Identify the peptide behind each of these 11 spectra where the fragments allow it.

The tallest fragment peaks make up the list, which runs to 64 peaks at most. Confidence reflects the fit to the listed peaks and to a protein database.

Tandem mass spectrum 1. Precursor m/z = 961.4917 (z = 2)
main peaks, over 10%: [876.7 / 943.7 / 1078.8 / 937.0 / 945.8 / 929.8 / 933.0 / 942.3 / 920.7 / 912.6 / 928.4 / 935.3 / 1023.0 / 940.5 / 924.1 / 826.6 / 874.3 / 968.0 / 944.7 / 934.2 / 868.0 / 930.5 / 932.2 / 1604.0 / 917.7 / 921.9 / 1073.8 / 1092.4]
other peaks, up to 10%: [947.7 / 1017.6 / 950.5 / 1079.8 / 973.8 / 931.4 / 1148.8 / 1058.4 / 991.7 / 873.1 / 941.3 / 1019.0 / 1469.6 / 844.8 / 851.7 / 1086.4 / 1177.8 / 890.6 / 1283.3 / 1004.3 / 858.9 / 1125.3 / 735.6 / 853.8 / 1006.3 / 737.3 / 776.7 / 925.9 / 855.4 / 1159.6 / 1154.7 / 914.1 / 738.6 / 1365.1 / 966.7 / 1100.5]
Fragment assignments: 826.6 is b9-H2O, 844.8 is b9, 876.7 is y18++, 920.7 is y9, 973.8 is y10-H2O, 991.7 is y10, 1078.8 is y11, 1079.8 is y11 isotope, 1177.8 is y12, 1604.0 is b17
Peptide matches:
  AVPSSESSVSATQATTVATK [strong]
Modified residues: none
Mass error: +2.5 ppm
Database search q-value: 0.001

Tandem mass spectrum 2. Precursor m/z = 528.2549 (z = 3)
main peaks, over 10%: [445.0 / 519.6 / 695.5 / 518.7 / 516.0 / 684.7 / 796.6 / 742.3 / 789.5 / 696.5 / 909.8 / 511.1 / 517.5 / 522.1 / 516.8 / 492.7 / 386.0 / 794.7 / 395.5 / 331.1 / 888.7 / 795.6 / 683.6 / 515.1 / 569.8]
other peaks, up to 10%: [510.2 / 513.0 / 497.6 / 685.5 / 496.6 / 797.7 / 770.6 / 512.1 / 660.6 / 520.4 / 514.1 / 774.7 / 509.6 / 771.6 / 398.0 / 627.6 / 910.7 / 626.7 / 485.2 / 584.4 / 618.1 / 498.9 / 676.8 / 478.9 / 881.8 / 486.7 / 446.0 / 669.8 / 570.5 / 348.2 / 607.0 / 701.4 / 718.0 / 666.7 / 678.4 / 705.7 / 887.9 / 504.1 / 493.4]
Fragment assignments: 331.1 is b6++ or y3, 395.5 is b7++, 398.0 is y7++, 445.0 is b8++, 517.5 is b9-H2O++, 660.6 is b6, 678.4 is y6-NH3, 695.5 is y6, 696.5 is y6 isotope, 789.5 is b7, 794.7 is y7, 888.7 is b8
Peptide matches:
  RPGDYAEVYSNPSK [strong]
Modified residues: none
Mass error: +0.3 ppm
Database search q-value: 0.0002

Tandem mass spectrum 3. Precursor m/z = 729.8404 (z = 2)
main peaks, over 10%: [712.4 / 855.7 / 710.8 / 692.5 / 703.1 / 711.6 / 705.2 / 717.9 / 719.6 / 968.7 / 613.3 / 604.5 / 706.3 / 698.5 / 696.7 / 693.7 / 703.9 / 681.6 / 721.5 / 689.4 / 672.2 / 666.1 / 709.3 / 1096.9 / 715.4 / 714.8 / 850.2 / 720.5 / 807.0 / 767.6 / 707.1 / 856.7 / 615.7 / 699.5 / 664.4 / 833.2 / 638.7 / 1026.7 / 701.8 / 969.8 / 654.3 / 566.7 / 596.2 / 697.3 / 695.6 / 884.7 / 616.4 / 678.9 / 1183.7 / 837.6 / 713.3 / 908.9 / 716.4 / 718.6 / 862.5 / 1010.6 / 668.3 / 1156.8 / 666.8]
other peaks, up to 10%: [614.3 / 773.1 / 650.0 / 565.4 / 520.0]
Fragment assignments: 604.5 is b5, 613.3 is y10++, 692.5 is y6, 767.6 is b6, 855.7 is y7, 856.7 is y7 isotope, 968.7 is y8, 969.8 is y8 isotope, 1010.6 is b8-H2O, 1096.9 is y9, 1156.8 is b9
Peptide matches:
  SM[+15.9949]QQLYNM[+15.9949]QGVK [very strong]
Modified residues: oxidation on M2 and oxidation on M8
Mass error: +1.3 ppm
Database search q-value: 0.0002

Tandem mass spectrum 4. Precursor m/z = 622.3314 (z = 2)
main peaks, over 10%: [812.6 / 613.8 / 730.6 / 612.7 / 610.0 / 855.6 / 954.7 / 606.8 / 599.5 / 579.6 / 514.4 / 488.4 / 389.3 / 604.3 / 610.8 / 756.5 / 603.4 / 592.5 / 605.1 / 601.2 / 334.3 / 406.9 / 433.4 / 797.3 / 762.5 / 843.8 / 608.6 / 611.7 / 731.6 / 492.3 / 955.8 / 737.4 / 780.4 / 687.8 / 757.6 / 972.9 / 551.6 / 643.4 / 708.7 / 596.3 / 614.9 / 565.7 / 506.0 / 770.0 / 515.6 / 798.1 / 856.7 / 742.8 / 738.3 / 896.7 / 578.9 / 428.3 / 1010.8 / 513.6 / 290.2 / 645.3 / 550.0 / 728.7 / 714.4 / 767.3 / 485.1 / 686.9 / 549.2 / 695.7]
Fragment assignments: 290.2 is y2, 389.3 is y3, 488.4 is y4, 514.4 is b5, 515.6 is b5 isotope, 551.6 is y9++, 613.8 is precursor-H2O++, 730.6 is y6, 731.6 is y6 isotope, 756.5 is b7, 757.6 is b7 isotope, 843.8 is y7, 855.6 is b8, 856.7 is b8 isotope, 954.7 is b9, 955.8 is b9 isotope
Peptide matches:
  AAEELLEVVDR [very strong]
Modified residues: none
Mass error: +2.1 ppm
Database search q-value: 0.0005

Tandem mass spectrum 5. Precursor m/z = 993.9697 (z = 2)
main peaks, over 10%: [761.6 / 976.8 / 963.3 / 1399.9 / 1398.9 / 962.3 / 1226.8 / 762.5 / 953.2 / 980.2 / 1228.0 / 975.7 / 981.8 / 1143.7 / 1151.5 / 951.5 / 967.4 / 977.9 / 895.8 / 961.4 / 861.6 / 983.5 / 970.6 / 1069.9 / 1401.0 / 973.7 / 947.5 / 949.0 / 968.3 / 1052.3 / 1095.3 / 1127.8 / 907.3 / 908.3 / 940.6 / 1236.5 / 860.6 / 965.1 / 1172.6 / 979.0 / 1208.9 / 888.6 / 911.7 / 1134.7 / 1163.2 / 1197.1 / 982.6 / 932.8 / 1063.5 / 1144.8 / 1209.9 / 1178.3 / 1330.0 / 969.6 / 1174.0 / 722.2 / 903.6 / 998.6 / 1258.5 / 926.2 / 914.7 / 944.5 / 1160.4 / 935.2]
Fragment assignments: 761.6 is y6, 762.5 is y6 isotope, 860.6 is y7, 973.7 is y8, 1127.8 is b11, 1226.8 is b12, 1228.0 is b12 isotope, 1398.9 is y12, 1399.9 is y12 isotope
Peptide matches:
  VDSESAPQAEIVPQMEEK [strong]
Modified residues: none
Mass error: -0.2 ppm
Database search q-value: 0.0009

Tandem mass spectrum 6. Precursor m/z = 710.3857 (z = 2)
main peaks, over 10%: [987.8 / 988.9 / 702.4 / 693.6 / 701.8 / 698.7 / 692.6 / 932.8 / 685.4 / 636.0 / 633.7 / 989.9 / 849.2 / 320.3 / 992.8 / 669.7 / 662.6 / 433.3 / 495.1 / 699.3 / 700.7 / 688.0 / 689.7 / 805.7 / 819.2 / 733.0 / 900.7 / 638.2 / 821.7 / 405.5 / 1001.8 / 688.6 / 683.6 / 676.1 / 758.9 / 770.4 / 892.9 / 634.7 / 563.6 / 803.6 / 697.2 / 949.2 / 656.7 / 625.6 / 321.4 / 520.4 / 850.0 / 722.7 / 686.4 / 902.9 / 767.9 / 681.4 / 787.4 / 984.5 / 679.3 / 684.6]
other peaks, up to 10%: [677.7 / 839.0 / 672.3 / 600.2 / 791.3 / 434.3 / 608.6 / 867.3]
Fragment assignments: 320.3 is b3, 433.3 is b4, 520.4 is y4, 633.7 is y5, 634.7 is y5 isotope, 688.6 is b7, 701.8 is precursor-H2O++, 803.6 is y7, 900.7 is b9, 987.8 is y9, 1001.8 is b10
Peptide matches:
  GFDLPSAVITFPR [very strong]
Modified residues: none
Mass error: +0.7 ppm
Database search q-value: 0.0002

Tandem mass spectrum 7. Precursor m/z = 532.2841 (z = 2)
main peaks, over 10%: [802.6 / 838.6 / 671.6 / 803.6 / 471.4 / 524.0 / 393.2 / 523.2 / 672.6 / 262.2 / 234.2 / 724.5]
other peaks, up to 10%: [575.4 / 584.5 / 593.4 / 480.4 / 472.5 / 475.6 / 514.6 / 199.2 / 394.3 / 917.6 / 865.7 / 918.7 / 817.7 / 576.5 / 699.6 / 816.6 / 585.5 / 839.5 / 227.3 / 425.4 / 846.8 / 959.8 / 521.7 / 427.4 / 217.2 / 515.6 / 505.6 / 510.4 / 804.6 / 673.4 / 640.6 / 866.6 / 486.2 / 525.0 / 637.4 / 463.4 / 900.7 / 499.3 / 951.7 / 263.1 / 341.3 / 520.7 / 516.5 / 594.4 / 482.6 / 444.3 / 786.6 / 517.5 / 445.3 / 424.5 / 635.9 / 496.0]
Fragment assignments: 234.2 is a2, 262.2 is b2, 393.2 is b3, 394.3 is b3 isotope, 463.4 is b4-NH3, 471.4 is y4, 472.5 is y4 isotope, 480.4 is b4, 523.2 is precursor-H2O++, 575.4 is b5-H2O, 584.5 is y5, 585.5 is y5 isotope, 593.4 is b5, 594.4 is b5 isotope, 671.6 is y6, 672.6 is y6 isotope, 802.6 is y7, 803.6 is y7 isotope, 917.6 is b8
Peptide matches:
  NFMSLPNIK [very strong]
Modified residues: none
Mass error: +0.4 ppm
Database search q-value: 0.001

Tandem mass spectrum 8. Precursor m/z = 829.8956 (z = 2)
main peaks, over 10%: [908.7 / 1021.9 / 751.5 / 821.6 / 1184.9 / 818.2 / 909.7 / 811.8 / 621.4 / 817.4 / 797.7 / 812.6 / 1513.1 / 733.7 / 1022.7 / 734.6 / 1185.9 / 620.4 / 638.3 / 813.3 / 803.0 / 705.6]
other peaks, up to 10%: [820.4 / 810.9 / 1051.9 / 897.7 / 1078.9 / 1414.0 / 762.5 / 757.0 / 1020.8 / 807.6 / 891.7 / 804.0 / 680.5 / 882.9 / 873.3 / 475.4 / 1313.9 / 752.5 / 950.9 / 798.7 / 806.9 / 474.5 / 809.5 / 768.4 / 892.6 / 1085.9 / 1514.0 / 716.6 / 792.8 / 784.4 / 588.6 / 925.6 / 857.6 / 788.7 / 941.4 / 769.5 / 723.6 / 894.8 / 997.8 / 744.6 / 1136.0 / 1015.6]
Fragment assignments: 474.5 is y4, 475.4 is b4, 620.4 is b5-H2O, 621.4 is y5, 638.3 is b5, 716.6 is y6-H2O, 723.6 is a6, 733.7 is b6-H2O, 751.5 is b6, 752.5 is b6 isotope, 820.4 is b7-H2O, 891.7 is y8-NH3, 908.7 is y8, 909.7 is y8 isotope, 925.6 is b8, 1020.8 is b9-H2O, 1021.9 is y9, 1022.7 is y9 isotope, 1184.9 is y10, 1185.9 is y10 isotope, 1313.9 is y11, 1414.0 is b12, 1513.1 is b13, 1514.0 is b13 isotope
Peptide matches:
  SEEEYISSLM[+15.9949]DLVK [very strong]
Modified residues: oxidation on M10
Mass error: +0.6 ppm
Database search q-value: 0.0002

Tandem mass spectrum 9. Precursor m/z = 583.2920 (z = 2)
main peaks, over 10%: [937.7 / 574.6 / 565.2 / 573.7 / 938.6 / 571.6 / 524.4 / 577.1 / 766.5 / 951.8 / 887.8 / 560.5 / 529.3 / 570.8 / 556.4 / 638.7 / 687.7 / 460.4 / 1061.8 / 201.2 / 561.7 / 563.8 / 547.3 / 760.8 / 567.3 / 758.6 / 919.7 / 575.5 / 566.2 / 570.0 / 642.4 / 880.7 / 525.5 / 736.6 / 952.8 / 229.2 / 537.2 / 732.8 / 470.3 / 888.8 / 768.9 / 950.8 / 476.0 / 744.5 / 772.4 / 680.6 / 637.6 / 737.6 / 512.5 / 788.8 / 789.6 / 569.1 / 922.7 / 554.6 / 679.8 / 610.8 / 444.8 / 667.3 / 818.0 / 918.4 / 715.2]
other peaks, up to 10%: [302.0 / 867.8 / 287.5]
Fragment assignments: 201.2 is a2, 229.2 is b2, 524.4 is y4, 525.5 is y4 isotope, 529.3 is b5, 574.6 is precursor-H2O++, 637.6 is y5, 642.4 is b6, 766.5 is y6, 772.4 is b7-NH3, 880.7 is y7, 918.4 is b8, 937.7 is y8, 938.6 is y8 isotope
Peptide matches:
  DLGNEIFETK [very strong]
Modified residues: none
Mass error: +2.7 ppm
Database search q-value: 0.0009

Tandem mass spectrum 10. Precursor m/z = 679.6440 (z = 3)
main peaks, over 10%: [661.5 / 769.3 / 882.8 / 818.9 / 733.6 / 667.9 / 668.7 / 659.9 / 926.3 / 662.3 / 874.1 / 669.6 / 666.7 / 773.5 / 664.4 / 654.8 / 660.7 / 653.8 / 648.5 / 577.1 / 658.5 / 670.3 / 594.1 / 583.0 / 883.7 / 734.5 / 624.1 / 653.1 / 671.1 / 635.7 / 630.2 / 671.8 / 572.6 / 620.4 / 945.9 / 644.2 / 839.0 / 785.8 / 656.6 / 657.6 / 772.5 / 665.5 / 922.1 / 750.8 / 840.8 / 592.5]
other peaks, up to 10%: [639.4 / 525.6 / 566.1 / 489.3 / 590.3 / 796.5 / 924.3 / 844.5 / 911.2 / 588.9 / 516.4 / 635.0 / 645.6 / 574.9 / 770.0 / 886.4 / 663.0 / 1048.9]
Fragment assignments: 588.9 is y16+++, 653.1 is b12++, 733.6 is y13++ or y6, 769.3 is y14++, 818.9 is y15++, 839.0 is b15++, 882.8 is y16++ or b16++, 926.3 is y17++
Peptide matches:
  WSQVATGESDENKEDSVR [strong]
Modified residues: none
Mass error: +0.9 ppm
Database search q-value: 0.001

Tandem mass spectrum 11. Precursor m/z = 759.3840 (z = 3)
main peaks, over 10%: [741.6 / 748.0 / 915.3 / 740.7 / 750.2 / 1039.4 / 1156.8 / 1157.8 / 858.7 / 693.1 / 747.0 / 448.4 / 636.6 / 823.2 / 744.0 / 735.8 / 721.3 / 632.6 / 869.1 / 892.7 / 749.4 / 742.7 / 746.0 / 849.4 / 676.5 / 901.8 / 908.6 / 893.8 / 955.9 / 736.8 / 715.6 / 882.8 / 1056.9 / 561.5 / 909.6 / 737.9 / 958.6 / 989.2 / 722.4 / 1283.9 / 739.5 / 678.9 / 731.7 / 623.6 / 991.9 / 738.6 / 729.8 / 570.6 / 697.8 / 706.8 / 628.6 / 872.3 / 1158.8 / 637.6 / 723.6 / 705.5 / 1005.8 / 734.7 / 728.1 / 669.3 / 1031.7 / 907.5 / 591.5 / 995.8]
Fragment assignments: 448.4 is y4, 561.5 is y5, 632.6 is y6, 636.6 is b11++, 693.1 is b12++, 823.2 is b14++, 858.7 is b15++, 892.7 is y8, 915.3 is b16++, 958.6 is b17++, 995.8 is y17++ or b9, 1005.8 is y9, 1039.4 is y18++
Peptide matches:
  AQSTHPPYLEM[+15.9949]IMEAISTLK [moderate]
  AQSTHPPYLEMIM[+15.9949]EAISTLK [very weak]
Positional isomers that this scan does not fully resolve.

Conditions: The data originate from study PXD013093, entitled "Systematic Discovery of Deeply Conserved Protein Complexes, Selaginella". Source organism: Selaginella moellendorffii. Proteins were subjected to digestion with trypsin. The experiment used Orbitrap Fusion Lumos as its mass spectrometer. Fragment masses are of low resolution, good to about 0.5 m/z.